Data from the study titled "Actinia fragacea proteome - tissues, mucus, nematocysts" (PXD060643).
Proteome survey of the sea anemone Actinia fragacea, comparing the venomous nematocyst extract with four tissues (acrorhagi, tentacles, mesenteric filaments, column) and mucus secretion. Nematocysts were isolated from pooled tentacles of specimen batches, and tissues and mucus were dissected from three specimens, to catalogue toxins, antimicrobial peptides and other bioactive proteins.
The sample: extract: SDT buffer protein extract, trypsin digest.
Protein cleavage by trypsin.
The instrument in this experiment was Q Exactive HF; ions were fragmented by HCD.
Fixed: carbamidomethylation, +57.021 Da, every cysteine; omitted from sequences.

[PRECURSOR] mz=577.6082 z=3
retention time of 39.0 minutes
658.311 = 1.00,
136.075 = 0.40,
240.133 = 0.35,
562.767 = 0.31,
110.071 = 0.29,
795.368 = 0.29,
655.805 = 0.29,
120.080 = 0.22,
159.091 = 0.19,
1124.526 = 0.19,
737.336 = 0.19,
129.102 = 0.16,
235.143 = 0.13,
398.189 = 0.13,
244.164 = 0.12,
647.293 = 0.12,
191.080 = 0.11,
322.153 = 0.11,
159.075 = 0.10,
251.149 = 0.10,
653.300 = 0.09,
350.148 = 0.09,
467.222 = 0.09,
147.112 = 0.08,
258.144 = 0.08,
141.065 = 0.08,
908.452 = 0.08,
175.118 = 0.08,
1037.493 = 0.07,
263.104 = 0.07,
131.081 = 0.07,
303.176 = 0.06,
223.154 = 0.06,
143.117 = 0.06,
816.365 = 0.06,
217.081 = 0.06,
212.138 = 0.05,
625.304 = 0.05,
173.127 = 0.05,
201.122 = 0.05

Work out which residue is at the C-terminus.
Arginine, R.

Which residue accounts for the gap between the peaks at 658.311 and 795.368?
The gap equals 137.057 and corresponds to histidine (H), which has a residue mass of 137.059.

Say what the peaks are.
175.12 = y1, 303.18 = y3, 658.31 = y6, 795.37 = y7, 398.19 = y7++, 908.45 = y8, 1037.49 = y9, 1124.53 = y10, 562.77 = y10++, 655.81 = y11++, 737.34 = y12++, 159.08 = b2, 258.14 = b3, 647.29 = y11-NH3++, 141.07 = b2-H2O, 240.13 = b3-H2O, 131.08 = a2, 173.13 = TV-CO internal, 201.12 = TV internal, 217.08 = SE internal, 223.15 = LH-CO internal, 251.15 = LH internal, 322.15 = YW-CO internal, 350.15 = YW internal, 467.22 = SELH internal, 110.07 = immonium H, 136.08 = immonium Y, 159.09 = immonium W

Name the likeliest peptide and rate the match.
GTVYWSELHPEEAGR
ID confidence: 99%